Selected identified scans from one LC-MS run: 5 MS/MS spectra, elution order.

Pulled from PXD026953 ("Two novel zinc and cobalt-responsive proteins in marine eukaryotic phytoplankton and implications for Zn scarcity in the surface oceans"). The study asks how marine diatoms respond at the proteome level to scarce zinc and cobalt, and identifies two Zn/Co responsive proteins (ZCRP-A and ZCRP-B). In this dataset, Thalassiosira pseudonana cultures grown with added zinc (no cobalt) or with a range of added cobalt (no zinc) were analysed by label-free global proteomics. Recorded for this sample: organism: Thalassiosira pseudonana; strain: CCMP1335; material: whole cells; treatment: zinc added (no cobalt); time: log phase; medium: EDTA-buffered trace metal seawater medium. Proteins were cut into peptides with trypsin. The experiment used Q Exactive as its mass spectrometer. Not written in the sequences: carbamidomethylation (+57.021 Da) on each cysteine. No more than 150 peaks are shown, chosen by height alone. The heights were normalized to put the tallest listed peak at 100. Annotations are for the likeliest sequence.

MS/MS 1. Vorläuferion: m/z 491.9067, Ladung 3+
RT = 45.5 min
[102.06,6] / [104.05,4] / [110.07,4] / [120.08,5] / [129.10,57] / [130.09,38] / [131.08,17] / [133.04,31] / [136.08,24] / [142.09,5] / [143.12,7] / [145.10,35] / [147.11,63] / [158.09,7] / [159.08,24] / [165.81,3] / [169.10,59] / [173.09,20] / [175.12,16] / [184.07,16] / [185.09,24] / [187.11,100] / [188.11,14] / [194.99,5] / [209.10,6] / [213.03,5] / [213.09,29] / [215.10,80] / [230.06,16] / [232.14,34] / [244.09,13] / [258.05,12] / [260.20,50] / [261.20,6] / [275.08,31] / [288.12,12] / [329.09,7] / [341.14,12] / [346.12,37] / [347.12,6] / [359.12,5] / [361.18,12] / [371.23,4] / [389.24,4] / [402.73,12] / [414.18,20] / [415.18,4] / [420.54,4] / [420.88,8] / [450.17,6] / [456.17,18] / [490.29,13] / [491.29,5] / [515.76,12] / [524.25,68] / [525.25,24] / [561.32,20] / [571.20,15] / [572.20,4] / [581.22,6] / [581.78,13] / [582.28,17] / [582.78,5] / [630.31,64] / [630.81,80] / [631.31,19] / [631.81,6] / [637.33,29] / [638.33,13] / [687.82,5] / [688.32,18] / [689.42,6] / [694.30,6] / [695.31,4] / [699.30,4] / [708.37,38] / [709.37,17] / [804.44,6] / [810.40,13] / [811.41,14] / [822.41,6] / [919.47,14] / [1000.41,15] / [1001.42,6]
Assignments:
147.11	y1
260.20	y2
389.24	y3
490.29	y4
561.32	y5
689.42	y6
804.44	y7
402.73	y7 2+
919.47	y8
581.78	y10 2+
630.31	y11 2+
420.54	y11 3+
687.82	y12 2+
215.10	b2
129.10	y1-H2O
130.09	y1-NH3
371.23	y3-H2O
515.76	y9-NH3 2+
187.11	a2
341.14	internal PDQ
359.12	internal DQD
456.17	internal DPDQ
571.20	internal PDQDD
699.30	internal PDQDDK
102.06	imm(E)
188.11	a2 M+1
261.20	y2 M+1
491.29	y4 M+1
572.20	internal PDQDD M+1
582.28	y10 2+ M+1
582.78	y10 2+ M+2
630.81	y11 2+ M+1
631.31	y11 2+ M+2
631.81	y11 2+ M+3
ID: VDPDQDDKATEIK, almost certain, 99%
Modifications: none

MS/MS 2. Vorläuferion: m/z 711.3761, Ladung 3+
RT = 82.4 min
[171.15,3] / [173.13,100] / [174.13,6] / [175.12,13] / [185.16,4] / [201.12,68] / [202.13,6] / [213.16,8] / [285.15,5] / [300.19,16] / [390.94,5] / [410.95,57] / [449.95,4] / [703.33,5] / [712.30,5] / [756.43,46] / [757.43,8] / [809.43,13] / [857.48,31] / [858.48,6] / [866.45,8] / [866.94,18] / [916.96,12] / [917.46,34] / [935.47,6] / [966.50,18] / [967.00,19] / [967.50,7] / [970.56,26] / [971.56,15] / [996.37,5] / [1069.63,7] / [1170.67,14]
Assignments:
175.12	y1
756.43	y6
857.48	y7
970.56	y8
1069.63	y9
1170.67	y10
866.45	y16 2+
916.96	y17 2+
966.50	y18 2+
201.12	b2
300.19	b3
173.13	a2
185.16	internal VL-CO
213.16	internal VL
174.13	a2 M+1
202.13	b2 M+1
757.43	y6 M+1
967.00	y18 2+ M+1
967.50	y18 2+ M+2
971.56	y8 M+1
ID: TVVTDSSGNTTVLTPEQVKR, highly likely, 90%
Modifications: none

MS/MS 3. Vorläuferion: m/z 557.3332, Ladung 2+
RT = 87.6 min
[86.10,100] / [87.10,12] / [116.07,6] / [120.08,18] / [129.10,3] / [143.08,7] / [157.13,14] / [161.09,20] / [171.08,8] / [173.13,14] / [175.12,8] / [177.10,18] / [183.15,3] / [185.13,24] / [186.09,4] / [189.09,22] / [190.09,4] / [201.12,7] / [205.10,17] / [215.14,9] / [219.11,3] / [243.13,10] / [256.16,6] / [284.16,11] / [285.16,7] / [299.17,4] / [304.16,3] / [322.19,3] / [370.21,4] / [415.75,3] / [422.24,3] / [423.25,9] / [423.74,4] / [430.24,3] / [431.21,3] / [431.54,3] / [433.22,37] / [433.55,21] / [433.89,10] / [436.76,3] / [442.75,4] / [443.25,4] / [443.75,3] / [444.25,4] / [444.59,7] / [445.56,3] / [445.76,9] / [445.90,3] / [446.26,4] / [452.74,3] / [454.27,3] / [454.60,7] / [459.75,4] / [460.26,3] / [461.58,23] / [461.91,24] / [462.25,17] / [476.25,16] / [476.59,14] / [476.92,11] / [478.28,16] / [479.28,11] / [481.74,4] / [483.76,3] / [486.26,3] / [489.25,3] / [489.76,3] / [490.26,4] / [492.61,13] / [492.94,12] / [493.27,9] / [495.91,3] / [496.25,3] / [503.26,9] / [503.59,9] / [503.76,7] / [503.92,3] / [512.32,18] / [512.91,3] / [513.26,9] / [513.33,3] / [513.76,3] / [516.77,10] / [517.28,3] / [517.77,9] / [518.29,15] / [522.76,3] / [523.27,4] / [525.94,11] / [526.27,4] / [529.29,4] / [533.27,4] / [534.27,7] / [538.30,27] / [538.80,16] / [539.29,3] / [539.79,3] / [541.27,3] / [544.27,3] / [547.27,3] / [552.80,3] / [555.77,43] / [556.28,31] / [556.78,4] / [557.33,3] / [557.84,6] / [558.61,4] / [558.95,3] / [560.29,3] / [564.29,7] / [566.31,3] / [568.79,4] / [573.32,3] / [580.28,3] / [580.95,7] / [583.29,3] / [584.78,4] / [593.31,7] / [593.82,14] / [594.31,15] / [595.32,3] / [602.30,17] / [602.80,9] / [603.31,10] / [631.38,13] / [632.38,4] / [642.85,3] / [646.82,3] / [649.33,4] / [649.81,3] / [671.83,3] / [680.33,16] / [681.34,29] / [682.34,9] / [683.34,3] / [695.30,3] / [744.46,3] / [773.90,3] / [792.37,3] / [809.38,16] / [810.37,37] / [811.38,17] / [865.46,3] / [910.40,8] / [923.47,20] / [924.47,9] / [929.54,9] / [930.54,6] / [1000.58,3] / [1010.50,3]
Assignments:
518.29	y5
631.38	y6
744.46	y7
929.54	y9
1000.58	y10
185.13	b2
256.16	b3
370.21	b4
129.10	y1-H2O
201.12	y2-NH3
157.13	a2
557.33	parent 2+
86.10	imm(L/I)
87.10	imm(L/I) M+1
632.38	y6 M+1
930.54	y9 M+1
ID: IAANILAQTAK, almost certain, 99%
Modifications: none
Likely co-fragmented peptide: TSLESDGVFR, 2+, precursor 555.77. Ions: y1 175.12, b2 189.09, y2 322.19, b4 431.21, y4 478.28, y6 680.33, y7 809.38

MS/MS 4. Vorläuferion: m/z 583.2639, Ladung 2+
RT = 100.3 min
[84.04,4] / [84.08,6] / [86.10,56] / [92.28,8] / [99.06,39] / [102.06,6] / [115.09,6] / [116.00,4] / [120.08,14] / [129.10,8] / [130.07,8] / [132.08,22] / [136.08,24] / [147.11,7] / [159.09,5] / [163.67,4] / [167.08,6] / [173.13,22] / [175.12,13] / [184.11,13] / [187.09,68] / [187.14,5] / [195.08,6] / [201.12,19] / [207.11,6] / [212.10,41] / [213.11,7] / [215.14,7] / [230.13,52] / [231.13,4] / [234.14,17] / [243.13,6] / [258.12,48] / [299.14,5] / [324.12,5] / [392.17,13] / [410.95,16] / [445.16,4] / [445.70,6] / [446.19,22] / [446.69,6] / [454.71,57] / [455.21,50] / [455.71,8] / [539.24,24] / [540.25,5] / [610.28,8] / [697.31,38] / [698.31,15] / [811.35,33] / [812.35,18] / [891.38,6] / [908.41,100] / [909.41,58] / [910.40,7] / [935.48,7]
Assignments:
175.12	y1
392.17	y3
539.24	y4
610.28	y5
697.31	y6
811.35	y7
908.41	y8
454.71	y8 2+
258.12	b2
891.38	y8-NH3
445.70	y8-H2O 2+
446.19	y8-NH3 2+
230.13	a2
184.11	internal PN-CO
212.10	internal PN
299.14	internal PNS
120.08	imm(F)
159.09	imm(W)
213.11	internal PN M+1
231.13	a2 M+1
446.69	y8-NH3 2+ M+1
455.21	y8 2+ M+1
455.71	y8 2+ M+2
540.25	y4 M+1
812.35	y7 M+1
909.41	y8 M+1
910.40	y8 M+2
ID: AWPNSAFCGR, almost certain, 99%
Modifications: only the fixed ones

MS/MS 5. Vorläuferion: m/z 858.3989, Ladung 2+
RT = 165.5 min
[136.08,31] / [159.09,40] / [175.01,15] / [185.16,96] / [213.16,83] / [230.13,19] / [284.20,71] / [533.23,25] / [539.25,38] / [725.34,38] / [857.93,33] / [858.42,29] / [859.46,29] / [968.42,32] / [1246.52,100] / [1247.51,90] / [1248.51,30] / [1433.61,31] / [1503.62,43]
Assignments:
539.25	y5
725.34	y6
968.42	y8
1246.52	y10
1503.62	y12
213.16	b2
284.20	b3
533.23	y9-H2O 2+
185.16	a2
136.08	imm(Y)
159.09	imm(W)
ID: LVAWYDNEWGYSGR, highly likely, 90%
Modifications: none